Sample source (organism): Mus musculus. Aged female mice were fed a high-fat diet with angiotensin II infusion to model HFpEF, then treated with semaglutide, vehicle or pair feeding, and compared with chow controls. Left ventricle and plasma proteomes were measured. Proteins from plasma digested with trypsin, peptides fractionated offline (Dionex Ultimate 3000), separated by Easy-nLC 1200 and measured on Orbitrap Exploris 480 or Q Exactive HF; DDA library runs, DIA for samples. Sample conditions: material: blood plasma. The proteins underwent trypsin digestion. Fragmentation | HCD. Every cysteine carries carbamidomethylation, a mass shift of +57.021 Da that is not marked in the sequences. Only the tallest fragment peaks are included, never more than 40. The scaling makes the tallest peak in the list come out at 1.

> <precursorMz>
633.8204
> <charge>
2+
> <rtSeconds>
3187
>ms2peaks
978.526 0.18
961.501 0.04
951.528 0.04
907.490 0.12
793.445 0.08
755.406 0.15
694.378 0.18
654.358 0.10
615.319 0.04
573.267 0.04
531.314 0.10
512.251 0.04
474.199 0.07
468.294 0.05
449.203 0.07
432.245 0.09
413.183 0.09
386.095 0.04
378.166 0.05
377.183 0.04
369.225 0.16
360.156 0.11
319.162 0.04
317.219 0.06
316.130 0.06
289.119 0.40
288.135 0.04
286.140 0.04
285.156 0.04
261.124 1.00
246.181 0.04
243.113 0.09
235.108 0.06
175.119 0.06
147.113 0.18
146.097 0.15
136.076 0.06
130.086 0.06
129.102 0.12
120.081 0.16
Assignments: 147.113 (y1) | 246.181 (y2) | 317.219 (y3) | 432.245 (y4) | 531.314 (y5) | 694.378 (y6) | 793.445 (y7) | 907.490 (y8) | 978.526 (y9) | 289.119 (b2) | 360.156 (b3) | 474.199 (b4) | 573.267 (b5) | 129.102 (y1-H2O) | 130.086 (y1-NH3) | 961.501 (y9-NH3) | 261.124 (a2) | 285.156 (ANV internal) | 286.140 (VDA internal) | 377.183 (NVY internal) | 378.166 (YVD internal) | 449.203 (YVDA internal) | 120.081 (immonium F) | 136.076 (immonium Y)
Proposed sequence: [+26.0157]-DFANVYVDAVK
Reliability: likely
Precursor neutral mass: 1265.626 Da